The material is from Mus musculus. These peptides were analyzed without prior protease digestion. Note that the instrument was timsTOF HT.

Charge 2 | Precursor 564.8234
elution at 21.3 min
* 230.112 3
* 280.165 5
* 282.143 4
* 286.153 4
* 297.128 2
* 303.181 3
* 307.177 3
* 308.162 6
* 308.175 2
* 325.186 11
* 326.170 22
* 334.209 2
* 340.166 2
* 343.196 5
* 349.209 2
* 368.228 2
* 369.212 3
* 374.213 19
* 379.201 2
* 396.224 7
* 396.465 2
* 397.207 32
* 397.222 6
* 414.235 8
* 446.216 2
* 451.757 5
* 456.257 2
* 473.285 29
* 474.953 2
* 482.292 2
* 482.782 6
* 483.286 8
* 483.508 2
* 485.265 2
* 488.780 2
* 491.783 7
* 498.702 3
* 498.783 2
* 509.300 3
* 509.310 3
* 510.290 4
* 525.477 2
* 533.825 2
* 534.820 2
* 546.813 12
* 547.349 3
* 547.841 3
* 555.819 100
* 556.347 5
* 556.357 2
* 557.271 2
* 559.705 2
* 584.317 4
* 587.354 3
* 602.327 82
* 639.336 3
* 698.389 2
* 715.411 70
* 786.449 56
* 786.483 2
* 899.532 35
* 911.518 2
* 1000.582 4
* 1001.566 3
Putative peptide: QTLALEVARQ
Conf.: confident, 99%
Mods: none; Elemental formula: C48H85N15O16; Theoretical neutral mass: 1127.6299 Da; Error: +2.1 ppm; Cleavages seen: 9 of 9; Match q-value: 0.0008; Protein match: Insulin-1 (Ins1, P01325); Order not shown by the fragments: none
Peaks accounted for: {"230.112": "b2+", "286.153": "y2-NH3+", "303.181": "y2+", "325.186": "b3-H2O+", "326.170": "b3-NH3+", "343.196": "b3+", "349.209": "y6-H2O++", "374.213": "y3+", "396.224": "b4-H2O+", "397.207": "b4-NH3+", "414.235": "b4+", "456.257": "y4-NH3+", "473.285": "y4+", "482.782": "b9-H2O++", "491.783": "b9++", "509.310": "b5-H2O+", "510.290": "b5-NH3+", "555.819": "parent-H2O++", "584.317": "y5-H2O+", "602.327": "y5+", "639.336": "b6-NH3+", "698.389": "y6-NH3+", "715.411": "y6+", "786.449": "y7+", "899.532": "y8+", "1000.582": "y9+"}